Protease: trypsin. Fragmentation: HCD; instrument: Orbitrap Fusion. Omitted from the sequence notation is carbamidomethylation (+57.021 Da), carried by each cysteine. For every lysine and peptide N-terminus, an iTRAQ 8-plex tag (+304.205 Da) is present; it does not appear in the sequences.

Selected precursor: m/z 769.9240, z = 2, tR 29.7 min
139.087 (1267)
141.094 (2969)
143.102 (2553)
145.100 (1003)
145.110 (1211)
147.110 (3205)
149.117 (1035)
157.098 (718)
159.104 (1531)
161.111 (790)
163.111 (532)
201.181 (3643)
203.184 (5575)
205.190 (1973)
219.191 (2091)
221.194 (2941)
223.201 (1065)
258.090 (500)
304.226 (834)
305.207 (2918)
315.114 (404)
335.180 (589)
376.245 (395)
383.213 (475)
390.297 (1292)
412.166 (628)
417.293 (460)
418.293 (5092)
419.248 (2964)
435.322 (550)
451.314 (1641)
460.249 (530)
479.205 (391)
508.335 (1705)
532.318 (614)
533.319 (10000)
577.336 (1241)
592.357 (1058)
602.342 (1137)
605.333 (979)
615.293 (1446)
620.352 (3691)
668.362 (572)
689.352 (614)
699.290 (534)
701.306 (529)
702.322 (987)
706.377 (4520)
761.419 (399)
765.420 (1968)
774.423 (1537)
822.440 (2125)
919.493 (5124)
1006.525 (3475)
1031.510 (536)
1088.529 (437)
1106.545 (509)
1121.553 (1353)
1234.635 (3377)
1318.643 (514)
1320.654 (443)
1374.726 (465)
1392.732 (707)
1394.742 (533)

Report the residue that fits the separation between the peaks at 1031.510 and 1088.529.
They sit 57.019 apart, and that matches glycine (G) (residue mass 57.021).

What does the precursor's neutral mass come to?
1537.833 Da, where the mass equals 2 times (m/z − 1.00728).

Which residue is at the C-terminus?
Lysine, symbol K.

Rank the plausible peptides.
LDSPGPCGK - 99%

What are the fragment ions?
533.319 [b2], 919.493 [y6], 418.293 [b1], 620.352 [b3], 1006.525 [y7], 822.440 [y5], 765.420 [y4], 508.335 [y2], 451.314 [y1], 774.423 [b5], 1121.553 [y8], 390.297 [a1], 602.342 [b3-H2O], 592.357 [a3], 412.166 [PGPC internal], 668.362 [y3], 1031.510 [b7], 460.249 [y6^2], 258.090 [PC internal], 383.213 [y4^2], 1088.529 [b8]

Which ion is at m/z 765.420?
m/z 765.420 corresponds to y4, i.e. the last 4 residues (PCGK), charge 1+.

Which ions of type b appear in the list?
b1, b2, b3, b5, b7 and b8.

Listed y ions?
y1, y2, y3, y4, y5, y6, y7 and y8.

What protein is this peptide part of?
Titin (A0A480SN35), residues 23913 to 23921 (other genes whose proteins hold it: 18).